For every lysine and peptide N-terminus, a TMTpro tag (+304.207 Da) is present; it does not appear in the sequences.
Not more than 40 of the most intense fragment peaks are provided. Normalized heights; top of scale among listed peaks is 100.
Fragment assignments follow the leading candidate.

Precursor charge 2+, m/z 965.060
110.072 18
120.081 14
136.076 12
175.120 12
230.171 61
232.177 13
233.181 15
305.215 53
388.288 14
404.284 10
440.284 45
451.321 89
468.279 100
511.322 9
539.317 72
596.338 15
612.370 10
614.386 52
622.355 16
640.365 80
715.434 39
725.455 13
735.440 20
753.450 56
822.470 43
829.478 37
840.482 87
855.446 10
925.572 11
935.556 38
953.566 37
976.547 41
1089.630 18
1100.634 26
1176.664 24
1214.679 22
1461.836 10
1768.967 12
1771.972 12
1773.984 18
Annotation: 451.321 is y1, 614.386 is y2, 715.434 is y3, 829.478 is y4, 976.547 is y5, 1089.630 is y6, 1176.664 is y7, 1461.836 is y10, 468.279 is b1, 539.317 is b2, 640.365 is b3, 753.450 is b4, 840.482 is b5, 953.566 is b6, 1100.634 is b7, 1214.679 is b8, 622.355 is b3-H2O, 735.440 is b4-H2O, 822.470 is b5-H2O, 935.556 is b6-H2O, 440.284 is a1, 511.322 is a2, 612.370 is a3, 725.455 is a4, 925.572 is a6, 120.081 is imm(F), 136.076 is imm(Y), 305.215 is tag ion
Best hit: YATLSLFNTYK
Match confidence: 99%
Modifications: only the fixed ones
Calculated monoisotopic mass: 1928.0904 Da
Matched intensity: 84%
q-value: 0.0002
Measured neutral mass: 1928.105 Da

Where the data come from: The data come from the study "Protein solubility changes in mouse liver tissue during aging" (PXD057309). Source species: Mus musculus. The sample: run type: fraction series; material: liver; fraction: 22. Digestion: trypsin. Mass spectrometer: Orbitrap Exploris 480. Fragmentation method: HCD.